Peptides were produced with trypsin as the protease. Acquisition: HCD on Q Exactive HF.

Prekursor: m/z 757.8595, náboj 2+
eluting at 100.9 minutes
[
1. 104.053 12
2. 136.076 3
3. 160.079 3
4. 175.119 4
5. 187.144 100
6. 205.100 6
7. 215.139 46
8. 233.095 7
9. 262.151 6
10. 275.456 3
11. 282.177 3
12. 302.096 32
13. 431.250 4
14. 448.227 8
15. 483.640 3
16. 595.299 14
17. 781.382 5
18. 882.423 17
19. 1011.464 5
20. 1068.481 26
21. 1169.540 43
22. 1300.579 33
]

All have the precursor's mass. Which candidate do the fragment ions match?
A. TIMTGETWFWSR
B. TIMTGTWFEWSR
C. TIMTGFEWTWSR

Answer: A (TIMTGETWFWSR). Ion matches (b and y): 11 for A, 8 for B and 8 for C.

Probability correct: 0.99
Fragment matches: 175.119 = y1, 262.151 = y2, 448.227 = y3, 595.299 = y4, 781.382 = y5, 882.423 = y6, 1011.464 = y7, 1068.481 = y8, 1169.540 = y9, 1300.579 = y10, 215.139 = b2, 187.144 = a2, 205.100 = internal MT-CO, 233.095 = internal MT, 104.053 = imm(M)